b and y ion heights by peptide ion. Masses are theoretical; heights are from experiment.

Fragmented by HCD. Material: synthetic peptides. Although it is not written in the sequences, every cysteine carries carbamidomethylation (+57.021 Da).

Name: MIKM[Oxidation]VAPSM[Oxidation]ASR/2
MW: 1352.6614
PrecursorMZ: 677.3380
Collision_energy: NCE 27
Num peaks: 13
245.132 9 b2
373.227 15 b3
520.262 15 b4
546.766 7 b10²⁺
555.276 100 y10²⁺
611.818 10 y11²⁺
619.331 24 b5
664.308 59 y6
690.368 21 b6
735.345 57 y7
834.414 29 y8
981.449 45 y9
1109.544 8 y10

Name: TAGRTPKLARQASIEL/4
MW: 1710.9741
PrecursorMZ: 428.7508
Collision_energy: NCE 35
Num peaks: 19
132.102 81 y1
173.092 14 b2
244.135 4 b5²⁺
351.549 1 b10³⁺
356.709 2 b7²⁺
386.215 5 b4
394.235 4 b11³⁺
409.247 2 y11³⁺
413.251 6 b8²⁺
417.914 9 b12³⁺
446.925 25 b13³⁺
484.620 2 b14³⁺
487.262 4 b5
526.820 10 b10²⁺
590.849 6 b11²⁺
613.367 5 y11²⁺
626.368 21 b12²⁺
669.884 100 b13²⁺
726.426 19 b14²⁺

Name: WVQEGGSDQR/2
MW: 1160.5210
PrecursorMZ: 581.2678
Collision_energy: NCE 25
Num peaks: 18
175.119 2 y1
286.155 46 b2
303.178 24 y2
310.143 2 y6²⁺
414.214 20 b3
418.204 3 y3
438.694 33 y8²⁺
488.228 4 y9²⁺
505.237 4 y4
543.256 11 b4
562.258 11 y5
600.278 2 b5
619.279 40 y6
657.299 1 b6
748.322 42 y7
859.358 19 b8
876.381 100 y8
975.449 12 y9

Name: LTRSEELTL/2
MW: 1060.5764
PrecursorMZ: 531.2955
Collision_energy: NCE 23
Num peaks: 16
132.102 26 y1
215.139 11 b2
233.150 68 y2
346.234 3 y3
358.682 2 b6²⁺
371.240 2 b3
415.224 11 b7²⁺
458.272 1 b4
465.748 53 b8²⁺
475.276 1 y4
587.315 4 b5
716.357 28 b6
829.441 100 b7
847.452 2 y7
930.489 49 b8
948.500 3 y8

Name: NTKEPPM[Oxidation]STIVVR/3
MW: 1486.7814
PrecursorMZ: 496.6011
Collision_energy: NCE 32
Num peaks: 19
175.119 47 y1
216.098 15 b2
243.674 4 y4²⁺
274.187 13 y2
285.648 10 b5²⁺
334.174 17 b6²⁺
373.256 61 y3
407.692 4 b7²⁺
459.758 12 y8²⁺
473.235 17 b4
486.340 67 y4
508.284 49 y9²⁺
570.288 35 b5
587.388 37 y5
636.853 7 y11²⁺
674.420 100 y6
821.455 17 y7
918.508 5 y8
1015.560 7 y9

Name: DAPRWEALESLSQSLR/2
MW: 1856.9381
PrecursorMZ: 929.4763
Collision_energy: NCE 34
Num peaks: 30
175.119 11 y1
187.071 1 b2
288.203 1 y2
375.235 1 y3
440.225 3 b4
503.294 1 y4
534.759 1 b9²⁺
578.275 1 b10²⁺
590.326 2 y5
626.305 1 b5
678.333 1 b12²⁺
703.410 1 y6
755.347 3 b6
785.878 1 b14²⁺
787.918 1 y13²⁺
790.442 5 y7
826.384 1 b7
836.444 9 y14²⁺
871.963 100 y15²⁺
919.484 3 y8
939.468 1 b8
1032.568 3 y9
1068.511 2 b9
1103.605 5 y10
1155.543 1 b10
1232.648 2 y11
1268.627 1 b11
1355.659 1 b12
1418.727 2 y12
1483.718 1 b13